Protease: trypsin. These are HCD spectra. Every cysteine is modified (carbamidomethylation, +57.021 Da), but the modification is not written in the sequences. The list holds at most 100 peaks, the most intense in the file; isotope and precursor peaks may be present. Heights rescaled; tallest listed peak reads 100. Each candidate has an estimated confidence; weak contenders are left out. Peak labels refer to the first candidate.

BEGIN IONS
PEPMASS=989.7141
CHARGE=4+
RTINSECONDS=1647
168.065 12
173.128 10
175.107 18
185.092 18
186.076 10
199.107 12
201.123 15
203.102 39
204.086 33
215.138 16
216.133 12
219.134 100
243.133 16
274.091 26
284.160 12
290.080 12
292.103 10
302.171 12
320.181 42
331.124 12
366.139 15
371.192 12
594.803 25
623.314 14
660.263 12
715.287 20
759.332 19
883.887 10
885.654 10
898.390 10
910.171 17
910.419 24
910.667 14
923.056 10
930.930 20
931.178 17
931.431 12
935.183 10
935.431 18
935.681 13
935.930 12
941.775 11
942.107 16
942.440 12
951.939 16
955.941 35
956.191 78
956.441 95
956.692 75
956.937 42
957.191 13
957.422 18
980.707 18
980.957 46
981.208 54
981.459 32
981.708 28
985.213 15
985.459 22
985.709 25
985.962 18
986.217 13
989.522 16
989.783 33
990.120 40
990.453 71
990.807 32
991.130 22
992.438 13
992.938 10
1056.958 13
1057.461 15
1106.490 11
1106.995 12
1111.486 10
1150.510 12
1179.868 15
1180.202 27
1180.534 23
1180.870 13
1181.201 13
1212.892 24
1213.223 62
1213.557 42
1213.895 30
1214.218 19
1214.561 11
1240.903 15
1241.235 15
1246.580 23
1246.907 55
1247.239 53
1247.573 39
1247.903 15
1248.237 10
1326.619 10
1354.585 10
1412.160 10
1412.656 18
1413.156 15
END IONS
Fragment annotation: 201.123 (y2-H2O+) | 215.138 (a2+) | 219.134 (y2+) | 243.133 (b2+) | 302.171 (y3-H2O+) | 320.181 (y3+) | 331.124 (internal SQD) | 371.192 (b3+) | 660.263 (b5+) | 759.332 (b6+) | 883.887 (b14-H2O++) | 941.775 (b24+++) | 942.107 (b24+++ isotope) | 942.440 (b24+++ 2nd isotope) | 985.213 (p-H2O++++) | 985.459 (p-NH3++++) | 985.709 (p-NH3++++ isotope) | 985.962 (p-NH3++++ 2nd isotope) | 986.217 (p-NH3++++ 3rd isotope) | 992.438 (b16++) | 992.938 (b16++ isotope) | 1056.958 (b17++) | 1057.461 (b17++ isotope) | 1106.490 (b18++) | 1106.995 (b18++ isotope) | 1179.868 (b31+++) | 1180.202 (b31+++ isotope) | 1180.534 (b31+++ 2nd isotope) | 1180.870 (b31+++ 3rd isotope) | 1212.892 (b32+++) | 1213.223 (b32+++ isotope) | 1213.557 (b32+++ 2nd isotope) | 1213.895 (b32+++ 3rd isotope) | 1246.580 (b33+++) | 1246.907 (b33+++ isotope) | 1247.239 (b33+++ 2nd isotope) | 1247.573 (b33+++ 3rd isotope) | 1412.160 (b24++) | 1412.656 (b24++ isotope) | 1413.156 (b24++ 2nd isotope)
Possible identities:
- LEQCEVPEREEQEQQAEVSKPTPTPEGTSQDVTTV, 0.90
Modified residues: only the fixed ones | Monoisotopic mass: 3954.8277 Da | Precursor mass error: -0.1 ppm | Observed mass: 3954.827 Da | Cleavage: one end was not made by the enzyme | Residues the ladder does not order: L1-E2, C4-E5, P7-A16, S19-T24, P25-D31, T34-V35